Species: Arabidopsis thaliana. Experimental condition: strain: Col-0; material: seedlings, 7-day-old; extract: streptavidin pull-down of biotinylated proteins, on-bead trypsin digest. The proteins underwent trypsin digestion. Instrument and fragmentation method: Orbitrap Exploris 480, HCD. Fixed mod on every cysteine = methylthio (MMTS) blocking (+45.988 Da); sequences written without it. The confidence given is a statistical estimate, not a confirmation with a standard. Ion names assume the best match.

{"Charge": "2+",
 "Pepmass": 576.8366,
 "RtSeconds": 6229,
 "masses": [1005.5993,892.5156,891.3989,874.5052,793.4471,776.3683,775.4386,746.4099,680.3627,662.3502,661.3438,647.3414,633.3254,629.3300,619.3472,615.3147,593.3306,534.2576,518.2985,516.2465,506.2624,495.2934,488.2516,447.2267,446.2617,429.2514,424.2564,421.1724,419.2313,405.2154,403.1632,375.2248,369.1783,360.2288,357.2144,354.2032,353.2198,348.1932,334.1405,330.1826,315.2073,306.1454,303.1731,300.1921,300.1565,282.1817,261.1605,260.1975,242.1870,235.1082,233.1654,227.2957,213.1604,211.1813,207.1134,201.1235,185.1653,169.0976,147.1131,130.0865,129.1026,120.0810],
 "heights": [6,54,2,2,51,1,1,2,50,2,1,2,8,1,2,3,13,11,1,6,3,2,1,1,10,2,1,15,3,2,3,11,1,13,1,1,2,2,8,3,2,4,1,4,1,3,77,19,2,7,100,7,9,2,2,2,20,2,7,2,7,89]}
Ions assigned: 120.0810 is immonium F; 129.1026 is y1-H2O; 130.0865 is y1-NH3; 147.1131 is y1; 185.1653 is int(LV-CO); 201.1235 is int(IS); 207.1134 is int(SF-CO); 213.1604 is int(LV); 233.1654 is a2; 235.1082 is int(SF); 242.1870 is y2-H2O; 260.1975 is y2; 261.1605 is b2; 282.1817 is int(VIS-H2O); 300.1565 is int(ADL); 300.1921 is int(VIS); 306.1454 is int(SFA); 330.1826 is int(ISF-H2O); 334.1405 is int(FAD); 348.1932 is int(ISF); 357.2144 is y3-H2O; 360.2288 is b3; 375.2248 is y3; 419.2313 is int(ISFA); 421.1724 is int(SFAD); 446.2617 is y4; 447.2267 is int(FADL); 593.3306 is y5; 662.3502 is y6-H2O; 680.3627 is y6; 775.4386 is y7-H2O; 793.4471 is y7; 874.5052 is y8-H2O; 892.5156 is y8; 1005.5993 is y9
Likeliest peptide: FLVISFADLK - near certain, 99%
Formula: C57H89N11O14; Mass error: -0.3 ppm; Cleavages seen: 9 of 9; Residues whose order the peaks leave open: none